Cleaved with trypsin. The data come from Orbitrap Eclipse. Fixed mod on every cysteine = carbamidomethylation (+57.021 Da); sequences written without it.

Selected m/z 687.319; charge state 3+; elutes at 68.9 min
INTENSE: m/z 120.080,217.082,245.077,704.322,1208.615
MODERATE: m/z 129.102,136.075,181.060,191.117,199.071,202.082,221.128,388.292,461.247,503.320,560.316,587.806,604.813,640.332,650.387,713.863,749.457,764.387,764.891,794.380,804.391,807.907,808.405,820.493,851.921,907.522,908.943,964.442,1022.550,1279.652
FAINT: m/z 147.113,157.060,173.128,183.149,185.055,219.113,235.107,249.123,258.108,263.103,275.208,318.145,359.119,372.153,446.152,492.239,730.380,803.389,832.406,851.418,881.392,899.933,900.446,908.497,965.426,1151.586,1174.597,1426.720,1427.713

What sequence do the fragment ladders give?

The precursor at m/z 687.319, charge 3+, has a neutral mass of 2058.935 Da.

y series | from C-terminus | start H2O + H+ (19.018):
y1 147.113: +128.095 = K
y2 275.208: +128.095 = K
y3 388.292: +113.084 = L/I
y4 503.320: +115.028 = D
y5 650.387: +147.067 = F
y6 749.457: +99.070 = V
y7 820.493: +71.036 = A
y8 907.522: +87.029 = S
y9 1022.550: +115.028 = D
y10 1151.586: +129.036 = E
y11 1208.615: +57.029 = G
y12 1279.652: +71.037 = A
y13 1426.720: +147.068 = F
Mass difference, last y ion to MH+: 633.22 = a gap (residues unknown)

Series: b; read from: N-terminus; start: a proton (1.007):
b2 245.077: +244.070 = a gap (could be D + E, or M(+15.99) + P, in either order)
b3 359.119: +114.042 = N
b4 446.152: +87.033 = S

b 446.152 plus y 1426.720 differs from the neutral mass plus two protons by 188.08 = a gap (could be G + M, or S + T, in either order)

So far the sequence reads (244.070 Da)NS(188.08 Da)FAGEDSAVFDLKK, with masses in place of the unread parts. L = Leu or Ile.

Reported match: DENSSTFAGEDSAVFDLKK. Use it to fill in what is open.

Gap 244.070 -> DE (244.070)
Gap 188.08 -> ST (188.080)
Whole peptide: calculated 2058.938 Da, measured 2058.935.

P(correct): 99%
Fragment matches: [(120.080, "imm. F"), (129.102, "y1-H2O"), (147.113, "y1"), (191.117, "int FA-CO"), (202.082, "int NS"), (217.082, "a2"), (219.113, "int FA"), (221.128, "int TF-CO"), (235.107, "int FD-CO"), (245.077, "b2"), (249.123, "int TF"), (258.108, "int AGE"), (263.103, "int FD"), (275.208, "y2"), (359.119, "b3"), (388.292, "y3"), (446.152, "b4"), (503.320, "y4"), (604.813, "y11++"), (640.332, "y12++"), (650.387, "y5"), (713.863, "y13++"), (749.457, "y6"), (764.387, "y14++"), (764.891, "y14++ isotope"), (807.907, "y15++"), (808.405, "y15++ isotope"), (820.493, "y7"), (851.418, "y16++"), (851.921, "y16++ isotope"), (899.933, "y17-NH3++"), (907.522, "y8"), (964.442, "y18-NH3++"), (1022.550, "y9"), (1151.586, "y10"), (1208.615, "y11"), (1279.652, "y12"), (1426.720, "y13"), (1427.713, "y13 isotope")]